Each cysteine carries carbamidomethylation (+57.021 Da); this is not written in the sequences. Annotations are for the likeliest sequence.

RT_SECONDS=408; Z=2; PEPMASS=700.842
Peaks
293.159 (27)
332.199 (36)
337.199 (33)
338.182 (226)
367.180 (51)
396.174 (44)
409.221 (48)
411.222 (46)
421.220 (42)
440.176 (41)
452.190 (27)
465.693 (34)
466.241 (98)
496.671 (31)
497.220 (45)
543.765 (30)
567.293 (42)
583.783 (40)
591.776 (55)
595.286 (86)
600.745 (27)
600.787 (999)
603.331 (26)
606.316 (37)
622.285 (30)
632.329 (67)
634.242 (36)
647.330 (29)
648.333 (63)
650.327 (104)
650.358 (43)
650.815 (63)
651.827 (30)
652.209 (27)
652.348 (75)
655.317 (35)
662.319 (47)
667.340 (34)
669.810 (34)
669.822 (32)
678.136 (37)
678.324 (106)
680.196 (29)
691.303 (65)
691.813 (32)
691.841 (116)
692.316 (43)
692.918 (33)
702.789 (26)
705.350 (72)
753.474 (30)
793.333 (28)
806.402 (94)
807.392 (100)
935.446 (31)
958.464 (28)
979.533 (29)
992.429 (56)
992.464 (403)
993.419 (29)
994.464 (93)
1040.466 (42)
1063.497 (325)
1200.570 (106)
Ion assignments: 338.18 is b3, 409.22 is b4, 466.24 is b5, 567.29 is a6, 591.78 is y12-H2O(2+), 595.29 is b6, 600.79 is y12(2+), 648.33 is y6, 650.33 is y13(2+), 678.32 is b7-H2O, 691.84 is precursor-H2O(2+), 705.35 is y7, 806.40 is y8, 935.45 is y9, 992.46 is y10, 1040.47 is b11, 1063.50 is y11, 1200.57 is y12
Call: TVHAGETGSAESVR
Match probability: 99%
Alternatives: none close
Modified residues: none | Chemical formula: C56H93N19O23 | Cleavages seen: 9 of 13 | Measured neutral mass: 1399.669 Da | Order taken from the database: S9-E11, S12-R14

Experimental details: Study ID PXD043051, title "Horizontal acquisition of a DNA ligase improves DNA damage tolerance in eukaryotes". Species sampled: Adineta vaga. Soluble protein extraction by Dounce lysis, dialysis, FASP tryptic digestion, nanoUHPLC (C18 25 cm) on timsTOF Pro (Bruker) nanoLC-MS/MS. Experimental condition: material: whole animal soluble protein extract. Digestion protease: trypsin. The spectra were recorded on timsTOF Pro.